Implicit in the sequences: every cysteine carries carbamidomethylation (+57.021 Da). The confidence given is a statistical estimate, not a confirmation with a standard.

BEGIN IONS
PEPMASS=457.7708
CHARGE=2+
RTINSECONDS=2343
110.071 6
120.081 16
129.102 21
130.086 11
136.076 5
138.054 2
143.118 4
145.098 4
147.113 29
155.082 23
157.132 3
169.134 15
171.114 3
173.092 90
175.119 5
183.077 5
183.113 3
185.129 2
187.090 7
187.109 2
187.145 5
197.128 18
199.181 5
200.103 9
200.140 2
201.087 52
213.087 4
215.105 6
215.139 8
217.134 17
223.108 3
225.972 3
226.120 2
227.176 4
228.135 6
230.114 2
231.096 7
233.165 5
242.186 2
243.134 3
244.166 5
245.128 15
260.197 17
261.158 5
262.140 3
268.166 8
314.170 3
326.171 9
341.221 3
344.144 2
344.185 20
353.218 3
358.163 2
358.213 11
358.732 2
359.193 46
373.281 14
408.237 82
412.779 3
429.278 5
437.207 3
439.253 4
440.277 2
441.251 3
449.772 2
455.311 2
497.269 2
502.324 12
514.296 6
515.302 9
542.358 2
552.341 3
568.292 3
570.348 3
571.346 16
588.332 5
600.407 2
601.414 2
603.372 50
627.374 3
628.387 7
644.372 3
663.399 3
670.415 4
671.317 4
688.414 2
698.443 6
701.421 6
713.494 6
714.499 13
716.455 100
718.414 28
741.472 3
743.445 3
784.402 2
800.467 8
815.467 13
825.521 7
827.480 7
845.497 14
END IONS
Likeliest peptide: VPFLVPDK - 0.65 or VPFIVPDK - 0.30
These differ only by I and L, which have the same mass.
Marked peaks, taking the likeliest candidate: 408.237 y7^2+; 359.193 y3; 147.113 y1; 718.414 y6; 129.102 y1-H2O; 197.128 b2; 571.346 y5; 120.081 imm. F; 169.134 a2; 815.467 y7; 130.086 y1-NH3; 358.213 internal PFL; 262.140 y2

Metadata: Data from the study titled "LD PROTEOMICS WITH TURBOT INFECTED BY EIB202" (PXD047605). Taxon: Scophthalmus maximus. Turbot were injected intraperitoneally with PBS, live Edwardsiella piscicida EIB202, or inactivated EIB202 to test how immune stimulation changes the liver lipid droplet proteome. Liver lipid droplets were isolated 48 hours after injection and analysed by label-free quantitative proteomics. Experimental condition: material: liver lipid droplets; time: 48 hours post-injection; treatment: PBS injection (control). Protease: trypsin. Instrument: Q Exactive HF (fragmentation by HCD).